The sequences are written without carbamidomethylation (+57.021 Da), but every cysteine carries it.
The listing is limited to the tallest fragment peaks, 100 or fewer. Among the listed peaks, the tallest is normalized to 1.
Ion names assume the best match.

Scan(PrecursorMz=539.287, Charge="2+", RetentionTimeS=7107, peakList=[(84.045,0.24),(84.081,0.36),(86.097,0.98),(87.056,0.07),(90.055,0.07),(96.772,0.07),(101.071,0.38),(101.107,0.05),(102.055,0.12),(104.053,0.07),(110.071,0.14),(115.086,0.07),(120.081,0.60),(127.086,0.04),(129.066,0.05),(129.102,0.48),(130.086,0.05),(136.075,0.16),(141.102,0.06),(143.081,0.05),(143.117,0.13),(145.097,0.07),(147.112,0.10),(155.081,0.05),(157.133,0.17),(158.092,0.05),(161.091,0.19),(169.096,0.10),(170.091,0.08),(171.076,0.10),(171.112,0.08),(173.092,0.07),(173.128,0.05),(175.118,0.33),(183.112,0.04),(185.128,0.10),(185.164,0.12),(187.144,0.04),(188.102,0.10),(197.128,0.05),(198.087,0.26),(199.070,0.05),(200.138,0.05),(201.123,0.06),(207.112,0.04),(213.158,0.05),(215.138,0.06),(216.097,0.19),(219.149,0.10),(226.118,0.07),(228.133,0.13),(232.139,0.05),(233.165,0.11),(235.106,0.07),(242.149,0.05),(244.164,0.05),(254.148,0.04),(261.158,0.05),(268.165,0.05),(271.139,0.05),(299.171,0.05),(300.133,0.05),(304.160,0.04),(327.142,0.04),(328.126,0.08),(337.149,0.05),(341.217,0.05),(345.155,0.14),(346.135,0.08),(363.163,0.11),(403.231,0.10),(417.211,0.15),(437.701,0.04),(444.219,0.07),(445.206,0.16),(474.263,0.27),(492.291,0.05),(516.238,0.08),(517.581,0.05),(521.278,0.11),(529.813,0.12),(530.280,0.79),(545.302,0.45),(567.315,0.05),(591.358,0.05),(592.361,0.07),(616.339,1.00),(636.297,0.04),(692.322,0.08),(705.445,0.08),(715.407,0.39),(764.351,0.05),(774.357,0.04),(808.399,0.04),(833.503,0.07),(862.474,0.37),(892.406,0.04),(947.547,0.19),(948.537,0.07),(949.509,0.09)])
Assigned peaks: y6 616.339 | p-H2O^2+ 530.280 | imm(F) 120.081 | y5 545.302 | y7 715.407 | a1 101.071 | y8 862.474 | y1 175.118 | y4 474.263 | b2-H2O 198.087 | imm(E-H2O) 84.045 | b2 216.097 | b4-NH3 445.206 | b3-H2O 345.155 | internal-VA-CO 143.117 | imm(E) 102.055 | b3 363.163 | y3 403.231 | a2 188.102 | y9 949.509 | b5-NH3 516.238 | internal-VA 171.112 | b3-NH3 346.135 | b4-H2O 444.219 | internal-SF 235.106 | internal-AA-CO 115.086 | internal-AA 143.081 | b2-NH3 199.070 | y1-NH3 158.092 | internal-VAA 242.149 | internal-SF-CO 207.112 | y2 304.160
Proposed sequence: QSFVAAAVER
Certainty: confident
Modifications: none
Intensity explained: 51%
Bond coverage: 9 of 9

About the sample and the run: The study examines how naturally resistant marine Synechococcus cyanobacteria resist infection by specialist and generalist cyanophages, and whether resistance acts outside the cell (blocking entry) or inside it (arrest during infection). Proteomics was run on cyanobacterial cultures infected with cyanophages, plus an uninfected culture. Sample details: organism: Synechococcus; treatment: cyanophage infection. The digest was prepared with trypsin. These are HCD spectra acquired on Q Exactive.